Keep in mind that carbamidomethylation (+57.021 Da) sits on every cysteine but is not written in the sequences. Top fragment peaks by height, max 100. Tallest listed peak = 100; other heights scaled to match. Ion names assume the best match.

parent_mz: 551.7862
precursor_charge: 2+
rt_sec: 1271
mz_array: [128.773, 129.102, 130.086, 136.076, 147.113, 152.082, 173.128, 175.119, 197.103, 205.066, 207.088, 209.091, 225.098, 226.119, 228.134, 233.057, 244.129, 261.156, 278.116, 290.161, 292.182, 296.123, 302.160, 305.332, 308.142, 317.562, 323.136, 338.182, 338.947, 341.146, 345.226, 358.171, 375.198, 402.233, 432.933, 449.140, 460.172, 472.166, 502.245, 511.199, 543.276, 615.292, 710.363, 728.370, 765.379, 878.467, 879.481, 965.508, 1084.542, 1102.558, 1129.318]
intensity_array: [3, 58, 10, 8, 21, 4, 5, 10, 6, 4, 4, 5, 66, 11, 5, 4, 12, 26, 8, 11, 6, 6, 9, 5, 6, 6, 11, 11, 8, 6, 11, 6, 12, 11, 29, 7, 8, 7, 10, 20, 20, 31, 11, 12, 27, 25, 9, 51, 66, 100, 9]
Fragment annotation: y1 +K 147.113, y2 +N 261.156, y3 +N 375.198, y6 +YNL 765.379, y7 +I 878.467, y8 +S 965.508, b2 +HS 225.098, b3 +I 338.182, b5 +YN 615.292, b5++ 308.142, b6 +L 728.370, y1-H2O 129.102, y1-NH3 130.086, y2-NH3 244.129, y3-NH3 358.171, b2-H2O 207.088, b6-H2O 710.363, a2 197.103, prec-NH3++ 543.276, prec 1102.558, int NL 228.134, int YN 278.116, immonium Y 136.076
Proposed sequence: HSIYNLNNK - 0.99
Modified residues: none
Theoretical neutral mass: 1101.5567 Da
Bond coverage: 7 of 8
Protein match: ATP synthase F0 subunit d-like protein, putative (PF3D7_0311800, O77349)
Species: Plasmodium falciparum

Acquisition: Taxonomy: Plasmodium falciparum 3D7. Conditions of this sample: strain: 3D7; material: schizont-stage parasites (saponin-lysed infected erythrocytes); treatment: vehicle (DMSO); time: 11 hours labelling, 34 to 45 hours post-invasion; medium: RPMI 1640 with Albumax II; extract: YnMyr-labelled proteins, neutravidin enriched. The digesting enzyme was trypsin. MS used: Q Exactive.